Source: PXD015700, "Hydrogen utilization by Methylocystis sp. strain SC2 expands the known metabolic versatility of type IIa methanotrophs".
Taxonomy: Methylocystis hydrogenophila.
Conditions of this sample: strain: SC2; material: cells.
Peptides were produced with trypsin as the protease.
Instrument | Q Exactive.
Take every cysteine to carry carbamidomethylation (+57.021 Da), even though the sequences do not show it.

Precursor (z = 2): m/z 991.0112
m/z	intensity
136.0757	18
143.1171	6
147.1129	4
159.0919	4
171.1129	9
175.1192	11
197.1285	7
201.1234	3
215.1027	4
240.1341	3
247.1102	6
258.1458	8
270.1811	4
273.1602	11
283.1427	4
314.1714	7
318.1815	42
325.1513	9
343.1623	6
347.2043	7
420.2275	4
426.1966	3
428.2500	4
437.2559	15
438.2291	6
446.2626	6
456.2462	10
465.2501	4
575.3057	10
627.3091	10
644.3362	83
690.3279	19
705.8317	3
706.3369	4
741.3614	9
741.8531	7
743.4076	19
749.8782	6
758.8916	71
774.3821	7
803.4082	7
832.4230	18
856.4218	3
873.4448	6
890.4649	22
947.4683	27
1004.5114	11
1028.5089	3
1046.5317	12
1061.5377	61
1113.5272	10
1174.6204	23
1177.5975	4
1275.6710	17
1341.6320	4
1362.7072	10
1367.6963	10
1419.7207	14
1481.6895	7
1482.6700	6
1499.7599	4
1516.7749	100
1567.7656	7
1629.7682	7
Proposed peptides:
#1 LGFFPGSTIGNFVPAEATR (confident, 99%)
Theoretical neutral mass: 1980.0105 Da
Precursor error: -1.3 ppm
Intensity explained: 68%
Backbone bonds with an ion: 14 of 18
What each peak is: 175.1192: y1 | 347.2043: y3 | 644.3362: y6 | 743.4076: y7 | 890.4649: y8 | 1004.5114: y9 | 1061.5377: y10 | 1174.6204: y11 | 1275.6710: y12 | 1362.7072: y13 | 1419.7207: y14 | 1516.7749: y15 | 758.8916: y15^2+ | 832.4230: y16^2+ | 171.1129: b2 | 318.1815: b3 | 465.2501: b4 | 627.3091: y6-17 | 873.4448: y8-17 | 1499.7599: y15-17 | 143.1171: a2 | 437.2559: a4 | 197.1285: int VP | 343.1623: int PGST | 456.2462: int PGSTI